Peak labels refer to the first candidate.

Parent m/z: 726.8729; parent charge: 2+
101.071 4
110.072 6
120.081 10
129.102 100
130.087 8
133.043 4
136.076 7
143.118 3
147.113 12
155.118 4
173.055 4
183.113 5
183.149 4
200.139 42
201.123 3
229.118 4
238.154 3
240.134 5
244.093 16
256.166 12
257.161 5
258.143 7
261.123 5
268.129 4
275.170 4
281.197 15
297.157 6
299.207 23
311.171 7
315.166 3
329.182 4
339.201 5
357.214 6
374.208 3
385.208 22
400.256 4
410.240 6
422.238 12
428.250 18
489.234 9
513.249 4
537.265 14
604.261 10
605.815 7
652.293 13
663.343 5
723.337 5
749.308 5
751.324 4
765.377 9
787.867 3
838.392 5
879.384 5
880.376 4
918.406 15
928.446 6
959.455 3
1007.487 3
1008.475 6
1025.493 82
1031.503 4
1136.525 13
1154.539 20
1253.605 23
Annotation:
mz,ion
147.113,y1 +K
275.170,y2 +Q
422.238,y3 +F
537.265,y4 +D
652.293,y5 +D
765.377,y6 +L
928.446,y7 +Y
1025.493,y8 +P
513.249,y8(2+)
1154.539,y9 +Q[Deamidated]
1253.605,y10 +V
200.139,b2 +AK
299.207,b3 +V
428.250,b4 +Q[Deamidated]
1031.503,b9
129.102,y1-H2O
130.087,y1-NH3
257.161,y2-H2O
258.143,y2-NH3
1007.487,y8-H2O
1008.475,y8-NH3
1136.525,y9-H2O
183.113,b2-NH3
281.197,b3-H2O
410.240,b4-H2O
400.256,a4
201.123,VQ[Deamidated]-CO internal
229.118,VQ[Deamidated] internal
261.123,PY internal
357.214,KVQ[Deamidated] internal
374.208,PYL internal
489.234,VQ[Deamidated]PY internal
604.261,PYLDD internal
751.324,PYLDDF internal
101.071,immonium Q
120.081,immonium F
136.076,immonium Y
Likeliest peptide: AKVQ[Deamidated]PYLDDFQK
Estimated probability: 99%
PTMs: deamidation on Q4; Elemental formula: C67H101N15O21; Monoisotopic mass: 1451.7296 Da; Mass error: +1.1 ppm; Explained intensity: 75%; Cleavages seen: 10 of 11; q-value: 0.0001; Species: Homo sapiens; Neutral mass: 1451.731 Da; Order not fixed by the main ion series: A1-K2

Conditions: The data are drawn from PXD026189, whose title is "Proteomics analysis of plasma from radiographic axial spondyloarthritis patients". This one is from Homo sapiens. Experimental condition: material: depleted plasma; treatment: adalimumab; clinical group: axial spondyloarthritis, responder. Digestion was done with trypsin. For these measurements the instrument was Q Exactive HF.